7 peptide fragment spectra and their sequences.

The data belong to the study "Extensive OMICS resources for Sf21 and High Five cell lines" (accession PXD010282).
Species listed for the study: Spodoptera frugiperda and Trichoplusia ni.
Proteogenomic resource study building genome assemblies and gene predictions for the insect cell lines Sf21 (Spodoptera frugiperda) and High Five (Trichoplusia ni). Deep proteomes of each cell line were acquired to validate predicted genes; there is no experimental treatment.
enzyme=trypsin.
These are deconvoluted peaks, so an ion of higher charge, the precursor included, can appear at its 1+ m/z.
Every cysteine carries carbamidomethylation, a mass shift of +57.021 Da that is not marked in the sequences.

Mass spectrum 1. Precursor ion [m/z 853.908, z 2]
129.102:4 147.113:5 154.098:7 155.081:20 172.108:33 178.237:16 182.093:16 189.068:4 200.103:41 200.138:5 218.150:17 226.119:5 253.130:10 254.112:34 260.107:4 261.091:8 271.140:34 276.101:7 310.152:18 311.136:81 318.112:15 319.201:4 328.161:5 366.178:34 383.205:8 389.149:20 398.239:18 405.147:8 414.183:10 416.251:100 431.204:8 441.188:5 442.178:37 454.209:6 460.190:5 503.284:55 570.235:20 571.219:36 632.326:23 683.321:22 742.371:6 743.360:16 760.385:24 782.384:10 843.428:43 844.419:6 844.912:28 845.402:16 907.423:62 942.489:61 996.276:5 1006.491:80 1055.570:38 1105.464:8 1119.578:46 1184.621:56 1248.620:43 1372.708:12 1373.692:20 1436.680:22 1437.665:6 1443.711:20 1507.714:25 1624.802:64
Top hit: QAAGMEIVM[+15.9949]QESPTAK (confidence 0.99)
Protein match: Protein FAM98A (LOC113505056, A0A7E5WRW4)
Protein positions: 129-144
Taxon: Trichoplusia ni
Order taken from the database: Q1-A2
Assignments: 147.113 y1 +K, 218.150 y2 +A, 319.201 y3 +T, 416.251 y4 +P, 503.284 y5 +S, 632.326 y6 +E, 760.385 y7 +Q, 907.423 y8 +M[+15.9949], 454.209 y8 2+, 1006.491 y9 +V, 1119.578 y10 +I, 1248.620 y11 +E, 1436.680 y13 +GM, 1507.714 y14 +A, 200.103 b2 +QA, 271.140 b3 +A, 328.161 b4 +G, 129.102 y1-H2O, 200.138 y2-H2O, 398.239 y4-H2O, 742.371 y7-H2O, 743.360 y7-NH3, 843.428 y8-CH4SO, 942.489 y9-CH4SO, 1055.570 y10-CH4SO, 1184.621 y11-CH4SO, 1443.711 y14-CH4SO, 182.093 b2-H2O, 253.130 b3-H2O, 254.112 b3-NH3, 310.152 b4-H2O, 311.136 b4-NH3, 441.188 b5-H2O, 442.178 b5-NH3, 570.235 b6-H2O, 571.219 b6-NH3, 683.321 b7-H2O, 782.384 b8-H2O, 172.108 a2, 844.912 parent-H2O 2+, 845.402 parent-NH3 2+, 189.068 int. GM, 260.107 int. AGM, 261.091 int. ME, 276.101 int. M[+15.9949]Q, 318.112 int. GME, 389.149 int. AGME, 405.147 int. M[+15.9949]QE

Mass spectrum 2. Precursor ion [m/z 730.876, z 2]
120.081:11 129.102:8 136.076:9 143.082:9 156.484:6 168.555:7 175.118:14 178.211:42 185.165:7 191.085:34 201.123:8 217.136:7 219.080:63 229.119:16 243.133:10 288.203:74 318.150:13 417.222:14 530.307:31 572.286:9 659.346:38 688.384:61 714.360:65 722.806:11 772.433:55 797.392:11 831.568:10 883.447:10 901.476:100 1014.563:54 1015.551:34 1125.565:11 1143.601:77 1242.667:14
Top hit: SMVELELELNQR (confidence 0.99)
Protein match: Ubiquitin carboxyl-terminal hydrolase (LOC113501723, A0A7E5WEZ2)
Protein positions: 290-301
Taxon: Trichoplusia ni
Order taken from the database: S1-M2, N10-Q11
Assignments: 175.118 y1 +R, 417.222 y3 +NQ, 530.307 y4 +L, 659.346 y5 +E, 772.433 y6 +L, 901.476 y7 +E, 1014.563 y8 +L, 1143.601 y9 +E, 1242.667 y10 +V, 219.080 b2 +SM, 318.150 b3 +V, 191.085 a2, 201.123 int. VE-CO, 229.119 int. VE, 243.133 int. EL

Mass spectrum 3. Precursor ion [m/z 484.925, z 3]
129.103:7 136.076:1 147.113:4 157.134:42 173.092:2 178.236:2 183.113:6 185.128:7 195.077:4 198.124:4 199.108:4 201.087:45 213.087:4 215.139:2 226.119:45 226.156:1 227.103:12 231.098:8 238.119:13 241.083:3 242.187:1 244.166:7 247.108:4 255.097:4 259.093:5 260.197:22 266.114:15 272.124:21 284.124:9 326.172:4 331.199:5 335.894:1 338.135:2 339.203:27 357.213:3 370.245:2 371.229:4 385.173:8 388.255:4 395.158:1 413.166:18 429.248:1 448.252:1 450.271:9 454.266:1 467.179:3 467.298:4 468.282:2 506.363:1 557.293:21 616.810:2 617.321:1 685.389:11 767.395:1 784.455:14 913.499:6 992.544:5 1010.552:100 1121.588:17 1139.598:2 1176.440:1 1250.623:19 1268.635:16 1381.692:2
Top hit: AIEEPEVKPESPK (confidence 0.99)
Protein match: Nesprin-1-like isoform X1 (LOC113497210, A0A7E5VVT2)
Protein positions: 13462-13474
Taxon: Trichoplusia ni
Order taken from the database: A1-I2, P9-E10
Assignments: 147.113 y1 +K, 244.166 y2 +P, 331.199 y3 +S, 557.293 y5 +PE, 685.389 y6 +K, 784.455 y7 +V, 913.499 y8 +E, 1010.552 y9 +P, 1139.598 y10 +E, 1268.635 y11 +E, 185.128 b2 +AI, 129.103 y1-H2O, 226.156 y2-H2O, 448.252 y8-H2O 2+, 992.544 y9-H2O, 1121.588 y10-H2O, 1250.623 y11-H2O, 157.134 a2, 199.108 int. EP-CO, 227.103 int. EP, 231.098 int. EE-CO, 241.083 int. EE-H2O, 259.093 int. EE, 326.172 int. PEV, 339.203 int. EVK-H2O, 357.213 int. EVK, 454.266 int. PEVK

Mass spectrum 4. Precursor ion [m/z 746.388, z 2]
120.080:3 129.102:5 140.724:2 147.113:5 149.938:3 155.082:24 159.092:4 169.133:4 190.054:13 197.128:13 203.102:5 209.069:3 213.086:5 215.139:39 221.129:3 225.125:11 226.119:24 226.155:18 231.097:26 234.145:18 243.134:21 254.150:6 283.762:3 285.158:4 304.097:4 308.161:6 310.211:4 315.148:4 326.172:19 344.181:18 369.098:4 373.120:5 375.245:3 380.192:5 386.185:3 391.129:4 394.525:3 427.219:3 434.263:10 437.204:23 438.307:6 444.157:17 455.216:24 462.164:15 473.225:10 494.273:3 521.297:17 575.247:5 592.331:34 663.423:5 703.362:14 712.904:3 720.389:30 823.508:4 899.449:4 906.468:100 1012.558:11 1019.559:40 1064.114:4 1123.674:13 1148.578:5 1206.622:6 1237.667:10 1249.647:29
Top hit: ELTEIWQASTVSK (confidence 0.99)
Protein match: Motile sperm domain-containing protein 2-like (LOC113508904, A0A7E5X5J5)
Protein positions: 353-365
Taxon: Trichoplusia ni
Order taken from the database: E1-L2, T10-V11
Assignments: 147.113 y1 +K, 234.145 y2 +S, 434.263 y4 +TV, 521.297 y5 +S, 592.331 y6 +A, 720.389 y7 +Q, 906.468 y8 +W, 1019.559 y9 +I, 1148.578 y10 +E, 1249.647 y11 +T, 243.134 b2 +EL, 344.181 b3 +T, 473.225 b4 +E, 129.102 y1-H2O, 703.362 y7-NH3, 225.125 b2-H2O, 326.172 b3-H2O, 455.216 b4-H2O, 215.139 a2, 203.102 int. TE-CO, 213.086 int. TE-H2O, 231.097 int. TE, 315.148 int. WQ, 386.185 int. WQA, 159.092 Imm-W

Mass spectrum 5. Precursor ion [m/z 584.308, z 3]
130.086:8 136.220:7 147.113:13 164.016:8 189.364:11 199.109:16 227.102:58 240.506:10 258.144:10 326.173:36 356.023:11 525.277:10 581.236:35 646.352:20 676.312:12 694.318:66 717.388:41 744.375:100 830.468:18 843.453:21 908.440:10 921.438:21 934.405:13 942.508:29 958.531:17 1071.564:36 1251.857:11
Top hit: EHDAQIVQIATEAGLR (confidence 0.90)
Order taken from the database: E1-Q5, T11-R16
Assignments: 646.352 y6, 717.388 y7 +A, 830.468 y8 +I, 958.531 y9 +Q, 581.236 b5, 694.318 b6 +I, 921.438 b8 +VQ, 676.312 b6-H2O

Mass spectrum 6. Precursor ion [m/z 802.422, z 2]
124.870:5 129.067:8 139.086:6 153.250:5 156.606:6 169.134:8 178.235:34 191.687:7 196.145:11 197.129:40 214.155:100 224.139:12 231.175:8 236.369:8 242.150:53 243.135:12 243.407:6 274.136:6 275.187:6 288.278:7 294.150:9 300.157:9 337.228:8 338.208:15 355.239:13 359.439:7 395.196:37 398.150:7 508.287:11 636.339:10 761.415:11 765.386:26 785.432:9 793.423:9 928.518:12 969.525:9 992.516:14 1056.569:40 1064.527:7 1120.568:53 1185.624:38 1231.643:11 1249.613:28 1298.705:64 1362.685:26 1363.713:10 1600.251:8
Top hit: QILEGANLEQITM[+15.9949]K (confidence 0.99)
Order taken from the database: Q1-I2, G5-A6, N7-L8, M13-K14
Assignments: 294.150 y2 +M[+15.9949]K, 395.196 y3 +T, 508.287 y4 +I, 636.339 y5 +Q, 765.386 y6 +E, 992.516 y8 +NL, 1120.568 y10 +GA, 1249.613 y11 +E, 1362.685 y12 +L, 242.150 b2 +QI, 355.239 b3 +L, 928.518 y8-CH4SO, 1056.569 y10-CH4SO, 1298.705 y12-CH4SO, 224.139 b2-H2O, 337.228 b3-H2O, 338.208 b3-NH3, 214.155 a2, 793.423 parent-H2O 2+, 129.067 int. GA, 243.135 int. LE, 300.157 int. LEG

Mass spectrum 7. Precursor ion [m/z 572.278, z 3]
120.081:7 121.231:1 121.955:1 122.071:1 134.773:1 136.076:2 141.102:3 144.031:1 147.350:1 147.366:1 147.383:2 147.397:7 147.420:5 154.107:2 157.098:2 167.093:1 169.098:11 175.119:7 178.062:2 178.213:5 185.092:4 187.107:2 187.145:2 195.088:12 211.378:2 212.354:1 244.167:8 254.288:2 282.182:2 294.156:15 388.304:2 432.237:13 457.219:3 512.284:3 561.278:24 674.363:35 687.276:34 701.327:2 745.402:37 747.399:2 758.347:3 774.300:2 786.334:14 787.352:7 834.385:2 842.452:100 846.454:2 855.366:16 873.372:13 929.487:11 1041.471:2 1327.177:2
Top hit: GHVYDDVSPALEAWR (confidence 0.99)
Protein match: Claspin-like (LOC113498472, A0A7E5W171)
Protein positions: 1489-1503
Taxon: Trichoplusia ni
Order taken from the database: G1-H2, A13-W14
Assignments: 175.119 y1 +R, 432.237 y3 +AW, 561.278 y4 +E, 674.363 y5 +L, 745.402 y6 +A, 842.452 y7 +P, 929.487 y8 +S, 195.088 b2 +GH, 294.156 b3 +V, 457.219 b4 +Y, 687.276 b6 +DD, 786.334 b7 +V, 873.372 b8 +S, 1041.471 b10 +PA, 855.366 b8-H2O, 167.093 a2, 758.347 a7, 141.102 int. PA-CO, 157.098 int. SP-CO, 169.098 int. PA, 185.092 int. SP, 187.107 int. VS, 282.182 int. PAL, 136.076 Imm-Y